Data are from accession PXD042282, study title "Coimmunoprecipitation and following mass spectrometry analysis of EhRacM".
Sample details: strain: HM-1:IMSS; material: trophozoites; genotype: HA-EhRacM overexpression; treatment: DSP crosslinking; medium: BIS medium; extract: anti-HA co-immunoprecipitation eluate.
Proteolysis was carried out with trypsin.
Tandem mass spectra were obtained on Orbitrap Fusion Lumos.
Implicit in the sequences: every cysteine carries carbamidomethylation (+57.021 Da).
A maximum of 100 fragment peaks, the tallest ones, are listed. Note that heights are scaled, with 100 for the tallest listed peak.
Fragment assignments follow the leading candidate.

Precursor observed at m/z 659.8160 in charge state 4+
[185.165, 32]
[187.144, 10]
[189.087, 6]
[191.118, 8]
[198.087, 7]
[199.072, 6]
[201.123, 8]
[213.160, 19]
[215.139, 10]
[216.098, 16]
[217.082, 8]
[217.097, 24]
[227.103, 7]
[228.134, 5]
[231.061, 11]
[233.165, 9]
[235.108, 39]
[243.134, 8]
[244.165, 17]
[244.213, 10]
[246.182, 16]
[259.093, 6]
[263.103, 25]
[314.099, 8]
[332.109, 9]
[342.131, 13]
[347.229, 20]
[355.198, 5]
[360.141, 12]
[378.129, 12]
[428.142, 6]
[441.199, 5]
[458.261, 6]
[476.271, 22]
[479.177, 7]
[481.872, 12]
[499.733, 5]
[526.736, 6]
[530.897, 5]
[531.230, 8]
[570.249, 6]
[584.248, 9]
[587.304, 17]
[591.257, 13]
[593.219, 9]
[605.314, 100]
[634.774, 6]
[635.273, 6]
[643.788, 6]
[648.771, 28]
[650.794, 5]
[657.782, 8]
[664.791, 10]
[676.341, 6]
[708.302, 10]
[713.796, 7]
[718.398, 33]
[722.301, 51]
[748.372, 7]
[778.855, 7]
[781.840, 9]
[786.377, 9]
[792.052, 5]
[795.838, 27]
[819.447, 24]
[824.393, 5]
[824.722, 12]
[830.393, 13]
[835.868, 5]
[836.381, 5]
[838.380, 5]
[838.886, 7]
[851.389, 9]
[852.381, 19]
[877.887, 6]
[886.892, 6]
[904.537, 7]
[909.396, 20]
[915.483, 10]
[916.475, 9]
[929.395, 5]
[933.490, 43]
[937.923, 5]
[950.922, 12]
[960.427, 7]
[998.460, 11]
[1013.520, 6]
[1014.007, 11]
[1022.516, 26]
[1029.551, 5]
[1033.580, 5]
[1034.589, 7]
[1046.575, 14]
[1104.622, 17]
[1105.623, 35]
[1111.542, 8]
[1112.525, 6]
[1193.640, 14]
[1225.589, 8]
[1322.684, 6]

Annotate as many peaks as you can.
605.31 (y5); 722.30 (b12++); 933.49 (y8); 235.11 (a2); 718.40 (y6); 795.84 (b13++); 1022.52 (y17++); 263.10 (b2); 819.45 (y7); 476.27 (y4); 347.23 (y3); 909.40 (b15++); 852.38 (b14++); 587.30 (y5-H2O); 216.10 (internal-TN); 246.18 (y2); 1046.58 (y9); 1193.64 (y10); 342.13 (internal-EET-H2O); 830.39 (y21+++); 950.92 (b16-H2O++); 360.14 (internal-EET); 481.87 (b12+++); 378.13 (b3); 231.06 (internal-DD); 1014.01 (y17-NH3++); 187.14 (internal-TI-CO); 215.14 (internal-TI); 915.48 (y8-H2O); 593.22 (b5); 332.11 (internal-DDT); 201.12 (internal-TV); 657.78 (b11++); 243.13 (internal-IE); 531.23 (b13+++ isotope); 217.08 (internal-DT); 314.10 (internal-DDT-H2O); 479.18 (b4); 227.10 (internal-PE); 713.80 (b12-NH3++); 198.09 (internal-TN-H2O); 199.07 (internal-DT-H2O); 1322.68 (y11); 458.26 (y4-H2O); 189.09 (internal-DT-CO); 259.09 (internal-EE); 1029.55 (y9-NH3); 355.20 (internal-PEK); 530.90 (b13+++); 792.05 (y20+++); 228.13 (internal-IN); 929.40 (b8-H2O)

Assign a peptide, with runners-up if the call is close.
* FDDTNPEKETHEFINTIEETVK (prob. 99%)

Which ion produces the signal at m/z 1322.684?
m/z 1322.684 is identified as y11, representing the last 11 residues (EFINTIEETVK), charge 1+.

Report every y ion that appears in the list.
y2, y3, y4, y5, y6, y7, y8, y9, y10, y11, y17, y20 and y21.

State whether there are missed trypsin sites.
The peptide has 1, after K8.

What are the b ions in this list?
b2, b3, b4, b5, b11, b12, b13, b14 and b15.